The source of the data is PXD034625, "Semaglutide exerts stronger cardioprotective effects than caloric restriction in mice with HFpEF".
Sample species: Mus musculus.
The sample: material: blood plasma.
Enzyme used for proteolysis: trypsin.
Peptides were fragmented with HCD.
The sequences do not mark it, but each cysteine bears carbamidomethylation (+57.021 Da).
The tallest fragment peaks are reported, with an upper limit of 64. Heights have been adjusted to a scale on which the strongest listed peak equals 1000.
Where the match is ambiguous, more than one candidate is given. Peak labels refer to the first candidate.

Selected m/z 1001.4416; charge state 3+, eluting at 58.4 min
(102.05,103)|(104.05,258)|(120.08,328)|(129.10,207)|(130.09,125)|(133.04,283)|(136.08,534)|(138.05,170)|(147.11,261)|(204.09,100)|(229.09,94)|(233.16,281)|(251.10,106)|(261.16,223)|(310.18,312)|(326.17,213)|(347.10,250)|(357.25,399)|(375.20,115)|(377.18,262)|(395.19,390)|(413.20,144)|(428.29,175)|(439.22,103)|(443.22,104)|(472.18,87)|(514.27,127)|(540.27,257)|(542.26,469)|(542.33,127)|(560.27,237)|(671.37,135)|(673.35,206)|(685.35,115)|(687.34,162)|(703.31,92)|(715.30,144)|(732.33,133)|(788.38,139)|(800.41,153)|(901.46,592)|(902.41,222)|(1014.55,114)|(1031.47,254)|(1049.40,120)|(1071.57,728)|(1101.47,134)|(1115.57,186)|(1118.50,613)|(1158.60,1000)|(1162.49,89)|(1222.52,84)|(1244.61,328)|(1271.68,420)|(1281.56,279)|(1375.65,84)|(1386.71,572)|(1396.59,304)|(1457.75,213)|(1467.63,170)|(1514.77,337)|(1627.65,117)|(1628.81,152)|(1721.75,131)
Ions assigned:
y1	147.11
y2	310.18
y3	439.22
y4	540.27
y5	687.34
y6	788.38
y8	1031.47
y9	1118.50
y10	1281.56
y11	1396.59
y12	1467.63
y13	1627.65
b3	326.17
b4	413.20
b5	560.27
b6	673.35
b10	1115.57
b11	1244.61
b12	1375.65
b15	1721.75
y1-H2O	129.10
y1-NH3	130.09
y9-NH3	1101.47
b4-H2O	395.19
b5-H2O	542.26
internal YS	251.10
internal CAD	347.10
internal EKGQ	443.22
E immonium	102.05
M immonium	104.05
F immonium	120.08
C(cam) immonium	133.04
Y immonium	136.08
Top candidate: (pyro)-QLTSFIEKGQEMCADYSENTFTEYK 99%
Modifications: cyclisation to pyroglutamate on the N-terminus
Monoisotopic mass: 3001.2998 Da
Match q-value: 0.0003
Protein match: Vitamin D-binding protein (Gc, P21614)
Position in protein: 395-419
Organism: Mus musculus
Stretches of unproven order: Q1-T3, E7-Q10, E18-N19
Probable second peptide in the scan: IFNNGADLSGITEENAPLK, charge 2, m/z 1002.01; its peaks: b2 261.16, y3 357.25, b3 375.20, y4 428.29, y5 542.33, y6 671.37, b7 732.33, y7 800.41, y8 901.46, y9 1014.55, y10 1071.57, y11 1158.60, y12 1271.68, y13 1386.71, y14 1457.75, y15 1514.77, y16 1628.81